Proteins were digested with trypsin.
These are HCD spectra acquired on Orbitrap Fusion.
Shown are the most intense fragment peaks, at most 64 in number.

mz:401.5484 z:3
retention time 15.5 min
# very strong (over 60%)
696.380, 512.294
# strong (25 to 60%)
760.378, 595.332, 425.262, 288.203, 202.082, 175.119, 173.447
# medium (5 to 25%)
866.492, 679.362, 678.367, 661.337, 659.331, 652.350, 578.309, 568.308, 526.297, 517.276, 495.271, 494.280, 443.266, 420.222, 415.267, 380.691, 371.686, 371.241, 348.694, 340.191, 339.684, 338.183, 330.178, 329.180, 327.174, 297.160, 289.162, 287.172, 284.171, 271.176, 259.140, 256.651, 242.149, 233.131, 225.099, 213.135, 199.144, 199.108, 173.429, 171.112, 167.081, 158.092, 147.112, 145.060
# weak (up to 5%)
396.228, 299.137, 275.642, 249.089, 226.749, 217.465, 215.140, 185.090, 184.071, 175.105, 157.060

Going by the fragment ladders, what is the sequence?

The uncharged mass of the precursor at m/z 401.5484 (3+) is 1201.623 Da.

y-ion series, C-terminus onward, starting at 19.018 (water plus a proton):
y1 175.119: +156.101 = R
y2 288.203: +113.084 = L/I
y3 425.262: +137.059 = H
y4 512.294: +87.032 = S
y5 659.331: +147.037 = M(+15.99)
y6 760.378: +101.047 = T
How far from the last y ion to MH+? 442.25 = residues left unassigned

From the N-terminus, the b series, with one proton (1.007) as its origin:
b? 330.178: +329.171 = residues left unassigned
b? 443.266: +113.088 = L/I

These singly charged ions give only part of the sequence: {329.171}LTM[Oxidation]SHLR. L = Leu or Ile.

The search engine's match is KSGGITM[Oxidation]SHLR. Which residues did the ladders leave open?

Gap 329.171 -> KSGG (329.170)
Total: 1201.624 Da calculated, 1201.623 Da from the precursor.

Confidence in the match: firm
What each peak is:
175.119	y1 +R
288.203	y2 +L
425.262	y3 +H
213.135	y3^2
512.294	y4 +S
256.651	y4^2
659.331	y5 +M[Oxidation]
760.378	y6 +T
380.691	y6^2
330.178	b4
443.266	b5 +I
158.092	y1-17
271.176	y2-17
494.280	y4-18
495.271	y4-17
595.332	y5-64
696.380	y6-64
348.694	y6-64^2
371.686	y6-18^2
199.108	b2-17
526.297	b6-18
415.267	a5
184.071	internal SGG-18
202.082	internal SGG
329.180	internal GGIT
338.183	internal SHL